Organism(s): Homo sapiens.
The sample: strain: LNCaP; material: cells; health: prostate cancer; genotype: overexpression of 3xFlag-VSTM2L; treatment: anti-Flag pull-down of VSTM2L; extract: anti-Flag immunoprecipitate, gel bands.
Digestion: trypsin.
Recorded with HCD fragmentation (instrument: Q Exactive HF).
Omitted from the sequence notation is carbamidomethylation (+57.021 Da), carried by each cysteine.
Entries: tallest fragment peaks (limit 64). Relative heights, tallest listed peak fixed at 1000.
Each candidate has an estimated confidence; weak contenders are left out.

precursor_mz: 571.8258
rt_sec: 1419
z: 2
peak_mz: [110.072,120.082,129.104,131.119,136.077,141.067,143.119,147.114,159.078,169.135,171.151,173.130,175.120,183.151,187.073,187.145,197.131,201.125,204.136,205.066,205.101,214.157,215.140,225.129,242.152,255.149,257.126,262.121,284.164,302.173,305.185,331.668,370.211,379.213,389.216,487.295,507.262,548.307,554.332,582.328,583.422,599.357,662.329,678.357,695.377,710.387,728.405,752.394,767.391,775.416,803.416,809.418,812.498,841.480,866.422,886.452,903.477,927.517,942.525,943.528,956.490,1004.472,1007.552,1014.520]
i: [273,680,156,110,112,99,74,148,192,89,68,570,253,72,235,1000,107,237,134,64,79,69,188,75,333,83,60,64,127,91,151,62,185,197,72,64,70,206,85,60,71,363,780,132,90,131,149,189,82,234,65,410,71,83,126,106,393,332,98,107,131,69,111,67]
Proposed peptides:
- SLTIEPLNQK - 99%
Elemental formula: C50H87N13O17
Theoretical neutral mass: 1141.6343 Da
Bonds covered: 6 of 9
Protein: Unconventional myosin-VI (MYO6, Q9UM54)
Location: 28-37
Protein's organism: Homo sapiens
Specificity: one end was not made by the enzyme
Order not shown by the fragments: S1-L2, P6-L7, N8-Q9
Fragment annotation: y1-18 = 129.104 | y1 = 147.114 | a2 = 173.130 | b2 = 201.125 | b3-18 = 284.164 | b3 = 302.173 | y3 = 389.216 | y5-17 = 582.328 | y5 = 599.357 | y6-18 = 710.387 | y6 = 728.405 | y7 = 841.480 | y8 = 942.525 | y8 isotope = 943.528